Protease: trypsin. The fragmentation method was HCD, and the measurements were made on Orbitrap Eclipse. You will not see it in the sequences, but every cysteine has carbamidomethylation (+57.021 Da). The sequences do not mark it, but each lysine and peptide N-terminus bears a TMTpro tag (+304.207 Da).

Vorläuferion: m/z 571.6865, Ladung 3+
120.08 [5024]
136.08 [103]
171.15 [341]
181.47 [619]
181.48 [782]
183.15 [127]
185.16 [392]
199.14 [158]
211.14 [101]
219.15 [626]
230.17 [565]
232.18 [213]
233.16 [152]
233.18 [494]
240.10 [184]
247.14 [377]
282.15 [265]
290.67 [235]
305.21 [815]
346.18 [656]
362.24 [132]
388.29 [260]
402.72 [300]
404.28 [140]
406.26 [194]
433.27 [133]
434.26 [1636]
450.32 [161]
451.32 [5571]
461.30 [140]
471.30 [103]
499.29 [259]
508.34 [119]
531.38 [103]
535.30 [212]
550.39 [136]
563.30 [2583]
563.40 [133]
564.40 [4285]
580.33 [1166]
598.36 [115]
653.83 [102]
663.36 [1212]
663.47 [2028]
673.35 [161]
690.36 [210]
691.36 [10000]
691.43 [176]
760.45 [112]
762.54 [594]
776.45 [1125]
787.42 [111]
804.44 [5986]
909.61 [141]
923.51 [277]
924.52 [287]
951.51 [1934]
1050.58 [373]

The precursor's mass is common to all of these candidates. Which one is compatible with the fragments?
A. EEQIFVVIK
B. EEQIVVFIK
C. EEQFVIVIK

A - EEQIFVVIK. Per candidate, the matched b and y ions number 11 for A, 7 for B and 7 for C.

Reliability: 99%
Ion assignments: 691.36: b3, 804.44: b4, 451.32: y1, 120.08: Imm-F, 564.40: y2, 563.30: b2, 663.47: y3, 951.51: b5, 434.26: b1, 663.36: a3, 776.45: a4, 305.21: cleaved tag, 219.15: int. FV-CO, 762.54: y4, 247.14: int. FV, 1050.58: b6, 171.15: int. VV-CO, 924.52: a5 M+1, 923.51: a5, 535.30: a2, 406.26: a1, 673.35: b3-H2O, 199.14: int. VV, 909.61: y5, 787.42: b4-NH3